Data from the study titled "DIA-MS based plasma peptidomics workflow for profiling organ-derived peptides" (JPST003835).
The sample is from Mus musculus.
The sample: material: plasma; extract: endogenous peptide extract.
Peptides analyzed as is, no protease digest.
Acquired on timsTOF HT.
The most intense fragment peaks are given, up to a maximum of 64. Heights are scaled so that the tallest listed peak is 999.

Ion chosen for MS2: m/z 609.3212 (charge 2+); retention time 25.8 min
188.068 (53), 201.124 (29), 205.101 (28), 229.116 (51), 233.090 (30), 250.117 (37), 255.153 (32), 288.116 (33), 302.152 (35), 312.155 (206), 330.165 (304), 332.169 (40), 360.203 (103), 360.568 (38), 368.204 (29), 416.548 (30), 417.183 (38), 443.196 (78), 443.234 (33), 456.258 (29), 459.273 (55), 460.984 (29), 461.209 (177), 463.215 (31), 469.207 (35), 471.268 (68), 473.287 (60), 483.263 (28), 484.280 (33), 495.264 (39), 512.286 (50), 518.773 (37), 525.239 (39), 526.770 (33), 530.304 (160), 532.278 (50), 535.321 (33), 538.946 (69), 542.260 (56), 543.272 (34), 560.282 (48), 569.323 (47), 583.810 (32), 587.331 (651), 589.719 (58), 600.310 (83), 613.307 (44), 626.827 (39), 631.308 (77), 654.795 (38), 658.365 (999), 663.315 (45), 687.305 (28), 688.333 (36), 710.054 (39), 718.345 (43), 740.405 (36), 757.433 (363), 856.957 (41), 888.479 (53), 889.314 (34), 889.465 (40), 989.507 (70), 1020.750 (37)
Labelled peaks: 360.20 y3; 473.29 y4; 530.30 y5; 587.33 y6; 658.37 y7; 757.43 y8; 888.48 y9; 989.51 y10; 495.26 y10++; 229.12 b2; 330.17 b3; 461.21 b4; 560.28 b5; 631.31 b6; 688.33 b7; 456.26 y4-NH3; 740.41 y8-NH3; 312.16 b3-H2O; 443.20 b4-H2O; 542.26 b5-H2O; 613.31 b6-H2O; 201.12 a2; 532.28 a5; 600.31 precursor-H2O++; 302.15 int. MVA
Best match: DITMVAGGLGRQ
Confidence: 0.99
Mods: none | Source protein: V-type proton ATPase subunit S1 (Atp6ap1, Q9R1Q9) | Position in protein: 226-237